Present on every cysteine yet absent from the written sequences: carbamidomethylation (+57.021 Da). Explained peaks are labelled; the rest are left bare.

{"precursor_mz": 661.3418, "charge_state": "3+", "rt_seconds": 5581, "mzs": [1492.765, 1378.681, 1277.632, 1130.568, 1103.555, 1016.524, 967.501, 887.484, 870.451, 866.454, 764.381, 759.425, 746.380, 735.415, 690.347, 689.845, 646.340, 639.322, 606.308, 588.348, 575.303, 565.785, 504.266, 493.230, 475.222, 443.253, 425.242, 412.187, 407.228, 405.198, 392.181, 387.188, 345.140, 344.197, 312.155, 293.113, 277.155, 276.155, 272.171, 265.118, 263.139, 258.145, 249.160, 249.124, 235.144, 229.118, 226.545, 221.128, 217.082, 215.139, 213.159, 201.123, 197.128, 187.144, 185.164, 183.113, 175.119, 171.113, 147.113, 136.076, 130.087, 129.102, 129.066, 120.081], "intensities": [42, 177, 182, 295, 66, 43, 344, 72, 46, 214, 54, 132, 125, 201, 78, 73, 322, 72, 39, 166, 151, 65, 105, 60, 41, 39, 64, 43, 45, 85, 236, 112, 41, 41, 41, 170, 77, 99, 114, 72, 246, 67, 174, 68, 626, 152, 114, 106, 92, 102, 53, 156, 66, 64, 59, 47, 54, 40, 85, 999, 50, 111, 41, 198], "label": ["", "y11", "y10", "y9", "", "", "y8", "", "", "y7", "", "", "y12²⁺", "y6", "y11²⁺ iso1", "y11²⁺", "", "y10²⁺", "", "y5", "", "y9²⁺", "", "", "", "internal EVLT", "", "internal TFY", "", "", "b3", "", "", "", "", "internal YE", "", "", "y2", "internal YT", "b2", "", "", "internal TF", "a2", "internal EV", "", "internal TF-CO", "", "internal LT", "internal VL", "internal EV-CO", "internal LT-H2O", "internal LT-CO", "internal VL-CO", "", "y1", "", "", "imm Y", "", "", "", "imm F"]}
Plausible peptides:
1. VYEVLTFYTMFSTKPR (near certain, 99%)
Mods: none
Theoretical neutral mass: 1981.0019 Da
Precursor error: +0.8 ppm
Bond coverage: 12 of 15

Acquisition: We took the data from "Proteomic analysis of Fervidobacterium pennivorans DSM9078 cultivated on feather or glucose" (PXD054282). The sample was sourced from Fervidobacterium pennivorans DSM 9078. Experimental condition: strain: DSM 9078; genome: CP003260. The protein sample was treated with trypsin for digestion. Data were collected on Orbitrap Exploris 480.